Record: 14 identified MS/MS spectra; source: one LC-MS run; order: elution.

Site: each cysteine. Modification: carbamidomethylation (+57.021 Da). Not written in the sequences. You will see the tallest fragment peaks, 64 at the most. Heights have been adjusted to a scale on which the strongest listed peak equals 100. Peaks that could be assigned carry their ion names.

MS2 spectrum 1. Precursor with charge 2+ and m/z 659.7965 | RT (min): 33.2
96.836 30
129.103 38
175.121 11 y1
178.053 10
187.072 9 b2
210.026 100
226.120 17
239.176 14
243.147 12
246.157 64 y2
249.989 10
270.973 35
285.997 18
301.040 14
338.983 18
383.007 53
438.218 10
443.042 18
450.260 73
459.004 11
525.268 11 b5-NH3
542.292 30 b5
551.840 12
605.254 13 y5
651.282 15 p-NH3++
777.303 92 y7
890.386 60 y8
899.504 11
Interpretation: DANKIGDEDDAR, 99%
Modifications: none; Precursor neutral mass: 1317.578 Da

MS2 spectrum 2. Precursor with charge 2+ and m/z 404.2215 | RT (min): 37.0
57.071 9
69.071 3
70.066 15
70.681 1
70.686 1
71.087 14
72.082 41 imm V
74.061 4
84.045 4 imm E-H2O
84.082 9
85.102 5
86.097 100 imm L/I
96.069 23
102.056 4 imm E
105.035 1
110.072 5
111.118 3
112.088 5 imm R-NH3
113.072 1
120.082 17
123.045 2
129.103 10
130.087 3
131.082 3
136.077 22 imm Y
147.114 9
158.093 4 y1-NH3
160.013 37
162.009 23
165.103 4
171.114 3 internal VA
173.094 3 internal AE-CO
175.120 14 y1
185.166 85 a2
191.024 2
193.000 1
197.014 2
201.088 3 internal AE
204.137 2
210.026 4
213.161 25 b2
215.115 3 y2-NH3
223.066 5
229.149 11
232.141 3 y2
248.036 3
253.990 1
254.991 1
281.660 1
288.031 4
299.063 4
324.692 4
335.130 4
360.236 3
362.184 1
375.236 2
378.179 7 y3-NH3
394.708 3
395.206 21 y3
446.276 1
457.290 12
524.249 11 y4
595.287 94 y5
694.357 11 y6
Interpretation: LVAEYGR, 99%
Modifications: none; Precursor neutral mass: 806.428 Da

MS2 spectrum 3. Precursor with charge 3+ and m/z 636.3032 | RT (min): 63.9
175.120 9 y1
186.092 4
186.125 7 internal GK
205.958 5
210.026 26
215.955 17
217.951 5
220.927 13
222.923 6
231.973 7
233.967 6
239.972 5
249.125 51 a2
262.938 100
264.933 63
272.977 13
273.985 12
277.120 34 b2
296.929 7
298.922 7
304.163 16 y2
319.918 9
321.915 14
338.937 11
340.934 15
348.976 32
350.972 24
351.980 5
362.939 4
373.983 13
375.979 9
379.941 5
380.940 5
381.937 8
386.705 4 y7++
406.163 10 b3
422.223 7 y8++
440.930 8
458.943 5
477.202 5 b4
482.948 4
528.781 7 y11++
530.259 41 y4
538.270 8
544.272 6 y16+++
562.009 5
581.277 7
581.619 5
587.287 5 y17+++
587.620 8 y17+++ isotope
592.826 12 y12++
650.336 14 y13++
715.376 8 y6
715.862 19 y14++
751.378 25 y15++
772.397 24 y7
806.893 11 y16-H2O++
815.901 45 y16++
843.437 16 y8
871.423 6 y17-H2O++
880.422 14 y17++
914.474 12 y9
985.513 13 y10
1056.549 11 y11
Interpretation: FEEAMDKAAAAGGKPEER, 99%
Modifications: none; Precursor neutral mass: 1905.888 Da

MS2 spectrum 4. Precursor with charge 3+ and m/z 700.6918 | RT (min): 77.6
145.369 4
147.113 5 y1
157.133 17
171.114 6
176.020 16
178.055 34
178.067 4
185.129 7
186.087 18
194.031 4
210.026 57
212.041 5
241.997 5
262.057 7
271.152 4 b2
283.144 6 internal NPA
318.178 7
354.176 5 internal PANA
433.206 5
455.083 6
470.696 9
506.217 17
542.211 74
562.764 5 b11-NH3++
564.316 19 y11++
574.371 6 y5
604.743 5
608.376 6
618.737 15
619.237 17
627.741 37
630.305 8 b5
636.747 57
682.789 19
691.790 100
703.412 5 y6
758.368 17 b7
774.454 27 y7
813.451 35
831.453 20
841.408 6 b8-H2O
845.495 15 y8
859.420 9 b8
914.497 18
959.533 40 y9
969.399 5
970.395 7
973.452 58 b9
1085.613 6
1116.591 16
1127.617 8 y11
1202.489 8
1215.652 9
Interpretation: NREVMGATNPANAAEGTIRK, 99%
Modifications: none; Precursor neutral mass: 2099.054 Da

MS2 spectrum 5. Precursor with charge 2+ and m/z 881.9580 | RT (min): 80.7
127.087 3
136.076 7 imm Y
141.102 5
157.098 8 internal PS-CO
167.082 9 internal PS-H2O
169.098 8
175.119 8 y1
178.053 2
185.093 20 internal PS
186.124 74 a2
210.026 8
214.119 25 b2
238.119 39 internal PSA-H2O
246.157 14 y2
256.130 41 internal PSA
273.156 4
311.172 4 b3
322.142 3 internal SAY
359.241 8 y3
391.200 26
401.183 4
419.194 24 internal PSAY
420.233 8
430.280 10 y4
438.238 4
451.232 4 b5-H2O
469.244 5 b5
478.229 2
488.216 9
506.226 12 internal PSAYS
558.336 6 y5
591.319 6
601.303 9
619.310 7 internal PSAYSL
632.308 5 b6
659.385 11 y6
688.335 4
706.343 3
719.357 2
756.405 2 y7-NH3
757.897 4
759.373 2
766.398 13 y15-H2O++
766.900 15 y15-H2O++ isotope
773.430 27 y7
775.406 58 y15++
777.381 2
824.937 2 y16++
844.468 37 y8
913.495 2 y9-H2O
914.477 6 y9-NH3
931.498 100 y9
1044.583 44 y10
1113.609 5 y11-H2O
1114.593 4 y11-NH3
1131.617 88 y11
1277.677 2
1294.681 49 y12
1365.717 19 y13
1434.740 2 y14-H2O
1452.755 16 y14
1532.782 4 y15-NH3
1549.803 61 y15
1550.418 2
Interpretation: NVPSAYSLSANTQALAR, 99%
Modifications: none; Precursor neutral mass: 1761.901 Da

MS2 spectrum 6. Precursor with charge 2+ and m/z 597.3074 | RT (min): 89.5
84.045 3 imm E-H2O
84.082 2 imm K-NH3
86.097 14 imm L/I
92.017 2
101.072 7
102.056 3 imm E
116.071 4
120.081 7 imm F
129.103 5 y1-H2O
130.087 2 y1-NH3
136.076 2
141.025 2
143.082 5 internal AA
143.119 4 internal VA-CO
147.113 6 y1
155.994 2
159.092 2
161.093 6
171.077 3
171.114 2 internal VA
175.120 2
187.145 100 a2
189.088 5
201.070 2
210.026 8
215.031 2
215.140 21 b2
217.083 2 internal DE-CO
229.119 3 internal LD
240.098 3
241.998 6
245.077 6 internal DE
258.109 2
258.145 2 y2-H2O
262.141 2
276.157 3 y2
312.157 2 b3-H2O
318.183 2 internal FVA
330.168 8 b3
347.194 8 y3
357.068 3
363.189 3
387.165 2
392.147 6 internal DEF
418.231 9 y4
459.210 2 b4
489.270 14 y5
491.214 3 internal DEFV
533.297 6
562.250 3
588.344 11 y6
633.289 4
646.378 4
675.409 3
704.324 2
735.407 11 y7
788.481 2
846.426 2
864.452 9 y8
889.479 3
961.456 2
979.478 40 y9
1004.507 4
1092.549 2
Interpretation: TLDEFVAAAEK, 99%
Modifications: none; Precursor neutral mass: 1192.600 Da

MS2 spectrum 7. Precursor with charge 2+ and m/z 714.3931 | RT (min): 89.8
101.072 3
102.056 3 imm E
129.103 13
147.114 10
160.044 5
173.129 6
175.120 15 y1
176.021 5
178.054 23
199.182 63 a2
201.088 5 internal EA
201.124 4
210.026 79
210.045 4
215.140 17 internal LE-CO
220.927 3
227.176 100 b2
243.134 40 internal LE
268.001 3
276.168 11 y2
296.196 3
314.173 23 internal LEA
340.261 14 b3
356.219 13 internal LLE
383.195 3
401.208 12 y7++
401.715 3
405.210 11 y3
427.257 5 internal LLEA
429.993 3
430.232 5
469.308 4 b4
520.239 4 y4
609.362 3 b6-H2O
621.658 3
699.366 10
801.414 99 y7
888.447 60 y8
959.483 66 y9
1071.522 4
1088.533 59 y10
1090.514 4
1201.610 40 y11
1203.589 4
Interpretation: LLLEASPALDETR, 99%
Modifications: none; Precursor neutral mass: 1426.772 Da

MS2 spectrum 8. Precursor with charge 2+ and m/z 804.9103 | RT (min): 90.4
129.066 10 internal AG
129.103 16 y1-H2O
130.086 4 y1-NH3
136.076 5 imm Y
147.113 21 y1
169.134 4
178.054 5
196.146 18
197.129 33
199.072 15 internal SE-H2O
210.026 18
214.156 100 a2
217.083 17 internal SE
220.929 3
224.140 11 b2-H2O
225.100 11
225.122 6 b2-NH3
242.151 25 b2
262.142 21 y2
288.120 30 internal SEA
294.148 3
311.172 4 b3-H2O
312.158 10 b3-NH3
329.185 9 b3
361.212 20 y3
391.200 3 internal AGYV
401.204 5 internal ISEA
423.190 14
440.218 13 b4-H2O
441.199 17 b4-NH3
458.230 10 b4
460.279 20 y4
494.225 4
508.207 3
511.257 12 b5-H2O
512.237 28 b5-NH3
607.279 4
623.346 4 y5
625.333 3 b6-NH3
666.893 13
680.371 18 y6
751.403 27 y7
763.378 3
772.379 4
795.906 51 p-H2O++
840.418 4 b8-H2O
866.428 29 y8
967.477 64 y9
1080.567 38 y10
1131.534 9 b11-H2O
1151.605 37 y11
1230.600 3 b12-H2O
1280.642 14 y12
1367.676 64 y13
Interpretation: QISEALTDAGYVVDK, 99%
Modifications: none; Precursor neutral mass: 1607.806 Da

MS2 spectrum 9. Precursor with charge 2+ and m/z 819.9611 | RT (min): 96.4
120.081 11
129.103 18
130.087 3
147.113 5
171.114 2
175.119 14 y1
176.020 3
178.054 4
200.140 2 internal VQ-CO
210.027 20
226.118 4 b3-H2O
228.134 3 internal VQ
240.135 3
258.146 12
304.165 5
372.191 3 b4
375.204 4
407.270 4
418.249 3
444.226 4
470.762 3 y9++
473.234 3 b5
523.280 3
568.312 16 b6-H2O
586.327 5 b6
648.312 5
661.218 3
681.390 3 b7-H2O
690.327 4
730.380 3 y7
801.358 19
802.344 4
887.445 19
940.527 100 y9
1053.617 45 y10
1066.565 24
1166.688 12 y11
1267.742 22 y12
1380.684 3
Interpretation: GSVQTIIPLAENGALR, 90%
Modifications: none; Precursor neutral mass: 1637.908 Da

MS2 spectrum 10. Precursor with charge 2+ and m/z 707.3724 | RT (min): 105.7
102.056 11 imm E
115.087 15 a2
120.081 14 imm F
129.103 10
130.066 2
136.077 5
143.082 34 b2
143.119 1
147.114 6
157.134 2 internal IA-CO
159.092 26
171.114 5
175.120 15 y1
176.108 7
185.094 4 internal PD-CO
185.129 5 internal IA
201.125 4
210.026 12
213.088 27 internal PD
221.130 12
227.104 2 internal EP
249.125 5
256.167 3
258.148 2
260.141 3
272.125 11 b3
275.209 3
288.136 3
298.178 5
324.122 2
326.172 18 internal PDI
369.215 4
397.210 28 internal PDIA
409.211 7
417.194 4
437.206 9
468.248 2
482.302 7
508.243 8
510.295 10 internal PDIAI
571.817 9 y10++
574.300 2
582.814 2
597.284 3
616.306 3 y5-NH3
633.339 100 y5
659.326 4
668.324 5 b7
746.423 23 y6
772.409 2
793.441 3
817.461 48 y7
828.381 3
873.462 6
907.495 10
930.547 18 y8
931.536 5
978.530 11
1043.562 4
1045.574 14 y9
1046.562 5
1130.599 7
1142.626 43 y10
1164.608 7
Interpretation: AAEPDIAIPVFDR, 99%
Modifications: none; Precursor neutral mass: 1412.730 Da

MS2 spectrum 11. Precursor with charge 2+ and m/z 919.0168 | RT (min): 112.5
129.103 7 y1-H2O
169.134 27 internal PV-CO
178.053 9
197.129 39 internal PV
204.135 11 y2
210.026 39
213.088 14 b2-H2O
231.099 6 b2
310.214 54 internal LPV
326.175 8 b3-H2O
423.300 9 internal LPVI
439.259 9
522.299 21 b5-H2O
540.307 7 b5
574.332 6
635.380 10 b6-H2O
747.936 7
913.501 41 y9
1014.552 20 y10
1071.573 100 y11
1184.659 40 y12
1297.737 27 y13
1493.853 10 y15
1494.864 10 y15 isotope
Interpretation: ETLPVIIGTPIEGEAIGK, 90%
Modifications: none; Precursor neutral mass: 1836.019 Da

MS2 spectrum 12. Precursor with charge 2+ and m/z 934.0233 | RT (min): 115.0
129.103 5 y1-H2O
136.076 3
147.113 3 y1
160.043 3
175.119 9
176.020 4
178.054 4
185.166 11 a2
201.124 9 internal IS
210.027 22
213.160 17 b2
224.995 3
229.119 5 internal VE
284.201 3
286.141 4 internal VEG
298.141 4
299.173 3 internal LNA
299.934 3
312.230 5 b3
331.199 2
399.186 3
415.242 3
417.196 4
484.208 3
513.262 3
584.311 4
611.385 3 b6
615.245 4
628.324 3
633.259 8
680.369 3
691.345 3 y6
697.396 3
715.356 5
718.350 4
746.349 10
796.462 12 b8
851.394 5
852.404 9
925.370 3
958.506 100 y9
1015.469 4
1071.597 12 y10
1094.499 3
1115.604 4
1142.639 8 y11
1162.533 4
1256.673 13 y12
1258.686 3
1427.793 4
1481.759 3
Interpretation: IVVEGLNAIPGISCVTPK, 90%
Modifications: only the fixed ones; Precursor neutral mass: 1866.032 Da

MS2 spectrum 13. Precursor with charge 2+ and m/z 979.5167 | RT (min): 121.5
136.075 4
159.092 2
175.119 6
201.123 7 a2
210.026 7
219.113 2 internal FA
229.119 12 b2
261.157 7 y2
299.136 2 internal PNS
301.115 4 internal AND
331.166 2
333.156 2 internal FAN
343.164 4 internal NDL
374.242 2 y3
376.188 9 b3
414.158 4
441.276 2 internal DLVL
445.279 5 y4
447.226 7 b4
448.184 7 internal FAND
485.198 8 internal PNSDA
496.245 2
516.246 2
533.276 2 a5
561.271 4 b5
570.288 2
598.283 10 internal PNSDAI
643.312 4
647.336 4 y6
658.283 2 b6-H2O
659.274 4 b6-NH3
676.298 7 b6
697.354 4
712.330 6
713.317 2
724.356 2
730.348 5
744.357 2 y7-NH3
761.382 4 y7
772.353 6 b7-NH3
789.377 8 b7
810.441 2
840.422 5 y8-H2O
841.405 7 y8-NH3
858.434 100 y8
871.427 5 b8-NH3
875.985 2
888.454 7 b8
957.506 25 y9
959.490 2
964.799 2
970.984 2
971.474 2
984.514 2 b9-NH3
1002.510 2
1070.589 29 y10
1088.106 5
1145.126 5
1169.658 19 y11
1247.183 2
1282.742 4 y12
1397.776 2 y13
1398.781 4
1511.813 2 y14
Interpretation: DLFANDLVLVPNSDAINK, 99%
Modifications: none; Precursor neutral mass: 1957.019 Da

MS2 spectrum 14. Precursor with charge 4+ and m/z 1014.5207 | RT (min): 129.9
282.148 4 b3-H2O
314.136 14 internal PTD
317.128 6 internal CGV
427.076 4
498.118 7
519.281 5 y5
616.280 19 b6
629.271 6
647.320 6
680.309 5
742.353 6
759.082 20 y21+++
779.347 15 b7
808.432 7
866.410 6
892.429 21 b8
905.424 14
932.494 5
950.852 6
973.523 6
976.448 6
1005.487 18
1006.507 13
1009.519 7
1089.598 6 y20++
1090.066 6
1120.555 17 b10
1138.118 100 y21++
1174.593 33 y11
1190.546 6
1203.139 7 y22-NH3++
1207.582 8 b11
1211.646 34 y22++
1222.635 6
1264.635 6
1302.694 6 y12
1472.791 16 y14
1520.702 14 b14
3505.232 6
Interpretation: LADCGVYLLDSPTDIFPTTLNYLGLKPQSTELGDLSK, 90%
Modifications: only the fixed ones; Precursor neutral mass: 4054.054 Da

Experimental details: Digestion protease: trypsin. The measurements were made on Q Exactive.